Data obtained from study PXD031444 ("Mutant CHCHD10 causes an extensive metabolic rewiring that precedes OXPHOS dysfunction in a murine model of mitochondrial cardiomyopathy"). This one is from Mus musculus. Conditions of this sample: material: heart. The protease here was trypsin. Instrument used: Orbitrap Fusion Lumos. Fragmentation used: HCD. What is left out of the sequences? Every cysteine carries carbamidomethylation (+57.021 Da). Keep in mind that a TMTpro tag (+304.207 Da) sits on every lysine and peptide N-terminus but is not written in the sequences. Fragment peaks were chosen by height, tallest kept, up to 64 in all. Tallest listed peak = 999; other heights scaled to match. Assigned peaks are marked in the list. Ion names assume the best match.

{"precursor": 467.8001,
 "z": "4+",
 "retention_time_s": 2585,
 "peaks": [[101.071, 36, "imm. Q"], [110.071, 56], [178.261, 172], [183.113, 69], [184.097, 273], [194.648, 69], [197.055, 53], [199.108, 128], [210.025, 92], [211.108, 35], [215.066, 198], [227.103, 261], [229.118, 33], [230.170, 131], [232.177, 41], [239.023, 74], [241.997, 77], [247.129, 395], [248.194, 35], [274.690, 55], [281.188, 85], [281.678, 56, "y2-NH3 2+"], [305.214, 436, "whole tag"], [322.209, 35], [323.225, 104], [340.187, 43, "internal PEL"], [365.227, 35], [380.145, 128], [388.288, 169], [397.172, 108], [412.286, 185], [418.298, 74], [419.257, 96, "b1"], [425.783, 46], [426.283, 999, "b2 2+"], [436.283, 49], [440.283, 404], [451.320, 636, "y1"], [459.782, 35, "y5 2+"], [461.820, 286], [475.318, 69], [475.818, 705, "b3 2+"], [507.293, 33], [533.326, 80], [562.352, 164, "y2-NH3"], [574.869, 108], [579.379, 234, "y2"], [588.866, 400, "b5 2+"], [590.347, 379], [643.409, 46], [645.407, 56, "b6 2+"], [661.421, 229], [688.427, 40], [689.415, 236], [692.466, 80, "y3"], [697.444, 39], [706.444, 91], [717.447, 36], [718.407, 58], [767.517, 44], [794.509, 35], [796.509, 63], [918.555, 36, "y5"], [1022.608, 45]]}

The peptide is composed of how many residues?
It contains 8 residues.

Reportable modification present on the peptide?
Nope.

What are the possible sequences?
#1 NKVPELQK (secure)

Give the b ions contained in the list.
b1, b2, b3, b5 and b6.

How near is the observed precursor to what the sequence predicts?
The error is 0.0 ppm relative to the theoretical m/z of 467.8001.